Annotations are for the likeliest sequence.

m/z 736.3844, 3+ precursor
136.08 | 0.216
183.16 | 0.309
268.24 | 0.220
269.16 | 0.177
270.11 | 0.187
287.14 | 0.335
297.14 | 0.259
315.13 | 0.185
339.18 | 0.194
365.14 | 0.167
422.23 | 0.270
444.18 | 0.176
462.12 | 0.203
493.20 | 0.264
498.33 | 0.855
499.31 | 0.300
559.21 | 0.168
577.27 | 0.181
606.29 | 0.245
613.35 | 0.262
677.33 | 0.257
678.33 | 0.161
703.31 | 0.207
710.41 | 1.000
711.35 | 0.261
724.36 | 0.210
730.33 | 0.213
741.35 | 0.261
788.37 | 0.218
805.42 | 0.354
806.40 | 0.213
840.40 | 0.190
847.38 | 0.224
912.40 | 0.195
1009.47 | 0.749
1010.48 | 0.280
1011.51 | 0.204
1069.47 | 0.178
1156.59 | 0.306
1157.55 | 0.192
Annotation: imm(Y) 136.08 | y3++ 183.16 | y6++ 339.18 | y3 365.14 | y4 493.20 | b5-H2O 577.27 | y5 606.29 | y6 677.33 | precursor-H2O+++ 730.33 | y15-H2O++ 741.35 | y7-NH3 788.37 | y7 805.42 | y7 13C 806.40 | b8-NH3 847.38
Possible identities:
* ETYNSLGVPIGATVQAIQAM(ox)K (prob. 90%)
Formula: C96H159N25O32S | Theoretical neutral mass: 2206.1304 Da | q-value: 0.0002 | Protein's organism: Trichodesmium erythraeum | Precursor neutral mass: 2206.131 Da | Order not shown by the fragments: E1-V14, A19-K21

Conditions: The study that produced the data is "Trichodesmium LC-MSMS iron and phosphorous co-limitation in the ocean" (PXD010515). The biological material was derived from Trichodesmium erythraeum IMS101. Recorded for this sample: strain: IMS101. Digestion was done with trypsin. Recorded on Orbitrap Fusion. Low-resolution MS/MS; allow 0.5 m/z on fragment masses.